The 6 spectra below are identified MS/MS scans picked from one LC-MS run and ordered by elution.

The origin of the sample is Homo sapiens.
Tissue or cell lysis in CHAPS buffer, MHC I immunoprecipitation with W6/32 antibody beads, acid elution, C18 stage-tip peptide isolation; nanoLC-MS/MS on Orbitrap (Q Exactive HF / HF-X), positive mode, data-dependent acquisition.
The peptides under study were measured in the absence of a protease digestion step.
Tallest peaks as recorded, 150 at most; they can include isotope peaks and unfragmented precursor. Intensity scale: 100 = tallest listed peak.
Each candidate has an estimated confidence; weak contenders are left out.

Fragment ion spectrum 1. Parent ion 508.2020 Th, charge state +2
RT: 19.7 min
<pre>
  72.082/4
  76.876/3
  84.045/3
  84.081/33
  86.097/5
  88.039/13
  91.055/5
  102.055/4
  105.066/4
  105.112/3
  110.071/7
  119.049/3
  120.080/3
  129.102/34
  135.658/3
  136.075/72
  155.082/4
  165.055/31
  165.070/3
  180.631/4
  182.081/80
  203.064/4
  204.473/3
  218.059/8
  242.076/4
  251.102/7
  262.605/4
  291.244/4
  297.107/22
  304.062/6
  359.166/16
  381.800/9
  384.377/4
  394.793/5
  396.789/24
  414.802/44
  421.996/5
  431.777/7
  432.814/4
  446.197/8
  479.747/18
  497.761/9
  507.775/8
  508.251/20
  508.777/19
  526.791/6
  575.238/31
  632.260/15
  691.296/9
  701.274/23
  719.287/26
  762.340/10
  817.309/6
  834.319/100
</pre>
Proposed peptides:
  RSDSEGSDY, probability 99%
Share of listed intensity explained: 52%
Backbone bonds with an ion: 6 of 8
Protein: Chromodomain-helicase-DNA-binding protein 4 (CHD4, Q14839)
Residues the ladder does not order: R1-D3
Peak labels:
m/z 84.045: Imm-E-H2O
m/z 88.039: Imm-D
m/z 102.055: Imm-E
m/z 136.075: Imm-Y
m/z 182.081: y1
m/z 203.064: SD internal
m/z 297.107: y2
m/z 359.166: b3
m/z 446.197: b4
m/z 575.238: b5
m/z 632.260: b6
m/z 691.296: a7
m/z 701.274: b7-H2O
m/z 719.287: b7
m/z 834.319: b8

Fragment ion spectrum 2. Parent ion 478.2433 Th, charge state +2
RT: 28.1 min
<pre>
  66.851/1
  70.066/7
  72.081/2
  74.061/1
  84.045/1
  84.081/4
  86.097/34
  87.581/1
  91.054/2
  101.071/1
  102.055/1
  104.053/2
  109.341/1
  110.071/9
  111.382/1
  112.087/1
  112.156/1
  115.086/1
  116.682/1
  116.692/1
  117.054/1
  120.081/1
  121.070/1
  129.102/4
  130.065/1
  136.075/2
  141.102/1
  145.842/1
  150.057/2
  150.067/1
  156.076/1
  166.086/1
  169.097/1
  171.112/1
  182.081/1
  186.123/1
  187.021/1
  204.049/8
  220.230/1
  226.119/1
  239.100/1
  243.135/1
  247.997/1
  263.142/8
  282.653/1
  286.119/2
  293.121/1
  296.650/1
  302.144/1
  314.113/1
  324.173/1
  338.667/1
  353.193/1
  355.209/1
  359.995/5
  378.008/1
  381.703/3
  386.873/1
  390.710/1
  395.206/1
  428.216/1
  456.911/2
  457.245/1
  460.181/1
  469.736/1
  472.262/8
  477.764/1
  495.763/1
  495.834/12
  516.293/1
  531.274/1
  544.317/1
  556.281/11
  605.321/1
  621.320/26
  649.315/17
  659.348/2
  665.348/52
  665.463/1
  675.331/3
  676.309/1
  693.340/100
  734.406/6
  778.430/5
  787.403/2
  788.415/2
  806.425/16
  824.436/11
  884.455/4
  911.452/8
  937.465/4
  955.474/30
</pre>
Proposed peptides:
  TPRSGGHLM, probability 90%
Share of listed intensity explained: 63%
Backbone bonds with an ion: 4 of 8
Protein: Mediator of RNA polymerase II transcription subunit 1 (MED1, Q15648)
Residues the ladder does not order: T1-R3, S4-G6
Peak labels:
m/z 70.066: Imm-P
m/z 74.061: a1
m/z 86.097: Imm-L/I
m/z 104.053: Imm-M
m/z 110.071: Imm-H
m/z 112.087: Imm-R-NH3
m/z 150.057: y1
m/z 171.112: a2
m/z 263.142: y2
m/z 355.209: b3
m/z 395.206: b8-NH3²⁺
m/z 556.281: b6
m/z 665.348: a7
m/z 675.331: b7-H2O
m/z 676.309: b7-NH3
m/z 693.340: b7
m/z 778.430: a8
m/z 806.425: b8
m/z 955.474: prec

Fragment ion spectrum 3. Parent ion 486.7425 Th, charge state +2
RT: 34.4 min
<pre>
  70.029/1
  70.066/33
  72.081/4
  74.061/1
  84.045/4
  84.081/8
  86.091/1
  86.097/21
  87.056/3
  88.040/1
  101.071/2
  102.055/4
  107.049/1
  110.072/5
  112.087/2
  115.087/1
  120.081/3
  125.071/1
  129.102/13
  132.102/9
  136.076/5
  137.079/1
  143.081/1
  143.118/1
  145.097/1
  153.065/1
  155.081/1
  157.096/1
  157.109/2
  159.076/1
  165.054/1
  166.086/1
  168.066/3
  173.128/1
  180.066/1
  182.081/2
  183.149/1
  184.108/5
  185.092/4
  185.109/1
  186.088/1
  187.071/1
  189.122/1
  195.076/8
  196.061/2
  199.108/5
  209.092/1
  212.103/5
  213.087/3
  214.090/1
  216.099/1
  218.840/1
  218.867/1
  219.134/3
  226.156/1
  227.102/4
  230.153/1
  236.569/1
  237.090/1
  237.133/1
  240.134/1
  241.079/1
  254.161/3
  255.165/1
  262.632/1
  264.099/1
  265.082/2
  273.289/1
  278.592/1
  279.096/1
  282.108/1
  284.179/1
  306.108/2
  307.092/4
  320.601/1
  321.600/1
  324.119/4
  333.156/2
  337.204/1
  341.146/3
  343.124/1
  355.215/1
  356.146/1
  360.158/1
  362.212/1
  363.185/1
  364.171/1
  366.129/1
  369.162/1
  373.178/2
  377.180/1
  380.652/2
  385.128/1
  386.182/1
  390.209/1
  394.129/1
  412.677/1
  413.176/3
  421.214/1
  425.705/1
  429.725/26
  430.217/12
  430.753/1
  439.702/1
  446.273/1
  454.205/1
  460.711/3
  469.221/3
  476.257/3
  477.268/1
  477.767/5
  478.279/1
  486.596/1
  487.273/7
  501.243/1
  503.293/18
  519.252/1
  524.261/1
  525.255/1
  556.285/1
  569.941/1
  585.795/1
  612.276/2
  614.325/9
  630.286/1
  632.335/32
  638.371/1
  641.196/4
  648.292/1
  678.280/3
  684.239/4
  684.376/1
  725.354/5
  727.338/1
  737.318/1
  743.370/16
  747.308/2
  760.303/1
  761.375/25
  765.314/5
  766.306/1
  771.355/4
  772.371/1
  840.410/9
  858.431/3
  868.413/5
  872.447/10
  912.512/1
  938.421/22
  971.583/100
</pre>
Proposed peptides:
  NPEEGRASI, probability 99%
Share of listed intensity explained: 43%
Backbone bonds with an ion: 7 of 8
Protein: Flavin-containing monooxygenase 5 (FMO5, P49326)
Residues the ladder does not order: R6-A7
Peak labels:
m/z 70.066: Imm-P
m/z 84.045: Imm-E-H2O
m/z 86.097: Imm-L/I
m/z 87.056: a1
m/z 102.055: Imm-E
m/z 112.087: Imm-R-NH3
m/z 132.102: y1
m/z 159.076: AS internal
m/z 184.108: a2
m/z 185.109: a2 13C
m/z 187.071: EG internal
m/z 195.076: b2-NH3
m/z 199.108: PE-CO internal
m/z 209.092: PE-H2O internal
m/z 212.103: b2
m/z 219.134: y2
m/z 227.102: PE internal
m/z 324.119: b3-NH3
m/z 333.156: b6-H2O²⁺
m/z 341.146: b3
m/z 356.146: PEE internal
m/z 369.162: b7-NH3²⁺
m/z 412.677: b8-NH3²⁺
m/z 429.725: y8²⁺
m/z 446.273: y4
m/z 503.293: y5
m/z 614.325: y6-H2O
m/z 632.335: y6
m/z 737.318: b7-NH3
m/z 743.370: y7-H2O
m/z 761.375: y7
m/z 858.431: y8

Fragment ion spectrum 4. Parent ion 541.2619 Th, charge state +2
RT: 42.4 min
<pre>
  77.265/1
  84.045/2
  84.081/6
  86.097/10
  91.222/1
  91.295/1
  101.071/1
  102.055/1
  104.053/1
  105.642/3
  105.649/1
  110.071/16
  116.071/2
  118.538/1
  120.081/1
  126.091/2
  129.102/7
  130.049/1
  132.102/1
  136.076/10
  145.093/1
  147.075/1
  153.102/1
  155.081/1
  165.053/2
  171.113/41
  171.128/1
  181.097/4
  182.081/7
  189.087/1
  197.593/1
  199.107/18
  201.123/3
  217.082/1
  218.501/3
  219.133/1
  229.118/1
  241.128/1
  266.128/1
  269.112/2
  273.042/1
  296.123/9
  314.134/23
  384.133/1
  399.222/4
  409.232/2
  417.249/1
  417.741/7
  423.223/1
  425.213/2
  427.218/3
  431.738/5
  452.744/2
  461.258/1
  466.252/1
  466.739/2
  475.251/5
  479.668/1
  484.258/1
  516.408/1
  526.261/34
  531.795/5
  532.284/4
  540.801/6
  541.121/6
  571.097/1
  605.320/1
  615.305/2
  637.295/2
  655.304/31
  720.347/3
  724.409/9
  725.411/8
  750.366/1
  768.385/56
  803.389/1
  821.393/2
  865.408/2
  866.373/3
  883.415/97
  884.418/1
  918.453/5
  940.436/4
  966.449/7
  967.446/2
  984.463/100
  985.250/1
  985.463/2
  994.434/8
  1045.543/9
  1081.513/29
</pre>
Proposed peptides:
  PTDLETRSY, probability 99%
Share of listed intensity explained: 75%
Backbone bonds with an ion: 8 of 8
Protein: Neurofibromin (NF1, P21359)
Residues the ladder does not order: none
Peak labels:
m/z 84.045: Imm-E-H2O
m/z 86.097: Imm-L/I
m/z 102.055: Imm-E
m/z 136.076: Imm-Y
m/z 171.113: a2
m/z 181.097: b2-H2O
m/z 182.081: y1
m/z 189.087: TD-CO internal
m/z 199.107: b2
m/z 201.123: DL-CO internal
m/z 217.082: TD internal
m/z 229.118: DL internal
m/z 269.112: y2
m/z 296.123: b3-H2O
m/z 314.134: b3
m/z 399.222: a4
m/z 425.213: y3
m/z 427.218: b4
m/z 526.261: y4
m/z 637.295: y5-H2O
m/z 655.304: y5
m/z 768.385: y6
m/z 865.408: y7-H2O
m/z 883.415: y7
m/z 884.418: y7 13C
m/z 966.449: y8-H2O
m/z 967.446: y8-H2O 13C
m/z 984.463: y8
m/z 985.463: y8 13C
m/z 1081.513: prec

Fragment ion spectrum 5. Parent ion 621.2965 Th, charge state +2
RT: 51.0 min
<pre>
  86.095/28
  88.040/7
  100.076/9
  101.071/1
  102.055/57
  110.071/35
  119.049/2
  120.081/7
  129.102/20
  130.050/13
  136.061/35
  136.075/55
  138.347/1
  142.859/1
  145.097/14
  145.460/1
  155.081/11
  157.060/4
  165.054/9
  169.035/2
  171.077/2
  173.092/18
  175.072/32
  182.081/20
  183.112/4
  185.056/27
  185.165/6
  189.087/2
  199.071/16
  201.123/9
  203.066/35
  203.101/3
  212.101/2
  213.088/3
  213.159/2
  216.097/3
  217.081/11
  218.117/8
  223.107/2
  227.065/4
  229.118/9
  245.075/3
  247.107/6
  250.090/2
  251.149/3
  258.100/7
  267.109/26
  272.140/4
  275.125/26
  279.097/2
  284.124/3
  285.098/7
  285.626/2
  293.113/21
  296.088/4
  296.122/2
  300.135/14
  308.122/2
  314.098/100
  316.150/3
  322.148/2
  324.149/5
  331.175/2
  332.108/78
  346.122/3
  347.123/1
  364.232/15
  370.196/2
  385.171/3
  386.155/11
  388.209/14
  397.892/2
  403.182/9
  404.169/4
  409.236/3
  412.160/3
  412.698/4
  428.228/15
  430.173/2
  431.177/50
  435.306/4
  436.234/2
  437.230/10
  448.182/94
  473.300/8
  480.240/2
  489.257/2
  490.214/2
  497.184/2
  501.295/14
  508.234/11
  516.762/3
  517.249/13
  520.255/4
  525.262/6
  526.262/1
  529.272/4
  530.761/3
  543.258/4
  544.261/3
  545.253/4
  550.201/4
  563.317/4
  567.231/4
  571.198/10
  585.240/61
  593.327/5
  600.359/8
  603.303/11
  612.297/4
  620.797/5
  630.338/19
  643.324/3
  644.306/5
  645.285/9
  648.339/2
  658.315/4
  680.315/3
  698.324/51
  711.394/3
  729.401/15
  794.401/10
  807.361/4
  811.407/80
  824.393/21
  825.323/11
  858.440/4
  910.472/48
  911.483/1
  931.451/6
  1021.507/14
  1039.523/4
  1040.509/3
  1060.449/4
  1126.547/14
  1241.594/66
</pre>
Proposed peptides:
  DSEVILHHEY, probability 99%
Share of listed intensity explained: 66%
Backbone bonds with an ion: 9 of 9
Protein: U5 small nuclear ribonucleoprotein 200 kDa helicase (SNRNP200, O75643)
Residues the ladder does not order: none
Peak labels:
m/z 86.095: Imm-L/I
m/z 88.040: a1
m/z 102.055: Imm-E
m/z 110.071: Imm-H
m/z 136.075: Imm-Y
m/z 175.072: a2
m/z 182.081: y1
m/z 185.056: b2-H2O
m/z 185.165: VI-CO internal
m/z 189.087: SE-CO internal
m/z 199.071: SE-H2O internal
m/z 201.123: EV-CO internal
m/z 203.066: b2
m/z 213.159: VI internal
m/z 217.081: SE internal
m/z 229.118: EV internal
m/z 251.149: LH internal
m/z 267.109: HE internal
m/z 275.125: HH internal
m/z 293.113: y2-H2O
m/z 314.098: b3-H2O
m/z 316.150: SEV internal
m/z 332.108: b3
m/z 364.232: ILH internal
m/z 386.155: HHE-H2O internal
m/z 388.209: LHH internal
m/z 403.182: a4
m/z 404.169: HHE internal
m/z 430.173: y3-H2O
m/z 431.177: b4
m/z 448.182: y3
m/z 501.295: ILHH internal
m/z 517.249: LHHE internal
m/z 530.761: b9²⁺
m/z 567.231: y4-H2O
m/z 585.240: y4
m/z 680.315: y5-H2O
m/z 698.324: y5
m/z 794.401: b7
m/z 811.407: y6
m/z 910.472: y7
m/z 911.483: y7 13C
m/z 931.451: b8
m/z 1021.507: y8-H2O
m/z 1039.523: y8
m/z 1126.547: y9

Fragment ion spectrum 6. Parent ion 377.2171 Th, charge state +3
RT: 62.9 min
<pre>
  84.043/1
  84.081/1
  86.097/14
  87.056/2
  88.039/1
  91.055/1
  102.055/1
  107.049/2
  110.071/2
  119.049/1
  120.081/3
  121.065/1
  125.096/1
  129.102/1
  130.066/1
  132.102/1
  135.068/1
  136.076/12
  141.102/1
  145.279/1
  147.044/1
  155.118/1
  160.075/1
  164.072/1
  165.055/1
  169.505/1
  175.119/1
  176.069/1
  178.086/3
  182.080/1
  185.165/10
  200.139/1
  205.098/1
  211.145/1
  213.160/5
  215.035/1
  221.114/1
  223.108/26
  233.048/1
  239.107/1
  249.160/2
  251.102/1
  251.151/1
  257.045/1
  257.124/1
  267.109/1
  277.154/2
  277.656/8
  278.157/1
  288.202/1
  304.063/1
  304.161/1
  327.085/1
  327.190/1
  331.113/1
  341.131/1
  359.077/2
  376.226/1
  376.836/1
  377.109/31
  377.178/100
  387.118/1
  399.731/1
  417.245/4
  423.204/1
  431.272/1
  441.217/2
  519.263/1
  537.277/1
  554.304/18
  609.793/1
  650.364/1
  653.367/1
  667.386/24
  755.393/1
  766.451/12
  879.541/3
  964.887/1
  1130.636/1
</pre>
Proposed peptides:
  SYLVIHERI, probability 99%
Share of listed intensity explained: 48%
Backbone bonds with an ion: 7 of 8
Protein: Zinc finger protein 607 (ZNF607, Q96SK3)
Residues the ladder does not order: S1-Y2
Peak labels:
m/z 84.043: Imm-E-H2O
m/z 86.097: Imm-L/I
m/z 102.055: Imm-E
m/z 110.071: Imm-H
m/z 132.102: y1
m/z 136.076: Imm-Y
m/z 185.165: LV-CO internal
m/z 213.160: LV internal
m/z 223.108: a2
m/z 249.160: YL-CO internal
m/z 251.102: b2
m/z 251.151: IH internal
m/z 267.109: HE internal
m/z 277.154: YL internal
m/z 277.656: y4²⁺
m/z 278.157: y4²⁺ 13C
m/z 288.202: y2
m/z 417.245: y3
m/z 431.272: y7-H2O²⁺
m/z 537.277: y4-NH3
m/z 554.304: y4
m/z 650.364: y5-NH3
m/z 667.386: y5
m/z 766.451: y6
m/z 879.541: y7